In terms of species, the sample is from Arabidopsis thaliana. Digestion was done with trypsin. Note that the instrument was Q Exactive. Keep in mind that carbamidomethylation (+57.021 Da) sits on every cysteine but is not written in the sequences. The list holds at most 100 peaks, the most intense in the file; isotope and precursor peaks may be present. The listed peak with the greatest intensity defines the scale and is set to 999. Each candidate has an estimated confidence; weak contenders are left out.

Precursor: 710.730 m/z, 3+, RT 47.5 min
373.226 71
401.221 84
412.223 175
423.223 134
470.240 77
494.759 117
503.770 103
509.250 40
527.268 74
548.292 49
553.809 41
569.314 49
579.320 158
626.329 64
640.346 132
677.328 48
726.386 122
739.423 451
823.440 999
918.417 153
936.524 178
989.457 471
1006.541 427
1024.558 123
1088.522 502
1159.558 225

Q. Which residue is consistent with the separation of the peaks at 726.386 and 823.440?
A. The gap amounts to 97.054; the matching residue is proline (P) at residue mass 97.053.

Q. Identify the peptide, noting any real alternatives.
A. VPSWVGIPTSVALPFGVFEK
Confidence in the match: 99%
Next best: none close

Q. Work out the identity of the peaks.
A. y7 = 823.440, b7 = 739.423, b10-H2O = 1006.541, y8 = 936.524, y7^2+ = 412.223, y5 = 579.320, y3 = 423.223, internal PSWVGI = 640.346, b10 = 1024.558, y6 = 726.386, internal PFGV = 401.221, b4 = 470.240, internal PSWVG = 527.268, b6 = 626.329, internal PFGVF = 548.292, b5 = 569.314, internal PFGVFE = 677.328, y10^2+ = 553.809